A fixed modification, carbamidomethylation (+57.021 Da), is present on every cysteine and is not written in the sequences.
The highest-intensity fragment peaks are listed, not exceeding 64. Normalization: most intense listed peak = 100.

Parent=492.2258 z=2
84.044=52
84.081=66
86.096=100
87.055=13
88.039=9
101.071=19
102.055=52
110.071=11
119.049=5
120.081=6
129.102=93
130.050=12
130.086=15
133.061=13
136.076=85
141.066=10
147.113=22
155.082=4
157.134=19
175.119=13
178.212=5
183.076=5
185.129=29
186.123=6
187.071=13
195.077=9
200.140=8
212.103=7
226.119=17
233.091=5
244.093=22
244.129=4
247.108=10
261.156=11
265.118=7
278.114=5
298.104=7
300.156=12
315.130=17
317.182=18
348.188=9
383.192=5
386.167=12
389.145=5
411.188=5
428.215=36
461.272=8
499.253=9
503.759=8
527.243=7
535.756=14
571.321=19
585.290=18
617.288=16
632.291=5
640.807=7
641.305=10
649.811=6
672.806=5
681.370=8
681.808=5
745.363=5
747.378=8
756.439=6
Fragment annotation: y1 +K at 147.113, b2 +EN at 244.093, b3 +A at 315.130, b4 +L at 428.215, y1-H2O at 129.102, y1-NH3 at 130.086, y7-H3PO4 at 756.439, b3-NH3 at 298.104, b4-NH3 at 411.188, a1 at 102.055, immonium E-H2O at 84.044, immonium K-NH3 at 84.081, immonium L/I at 86.096, immonium N at 87.055
Match: ENALLES[Phospho]K (98%)
Molecular formula: C38H67N10O18P; Monoisotopic mass: 982.4372 Da; Bond coverage: 4 of 7; Order not shown by the fragments: E1-N2, L5-S7

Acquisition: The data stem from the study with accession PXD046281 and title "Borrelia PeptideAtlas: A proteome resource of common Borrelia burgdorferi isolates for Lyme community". Sample source (organism): Borreliella burgdorferi. Recorded for this sample: run type: fraction series; strain: B31-5A4; extract: total proteome, high pH reversed-phase fractionation; fraction: fraction 1.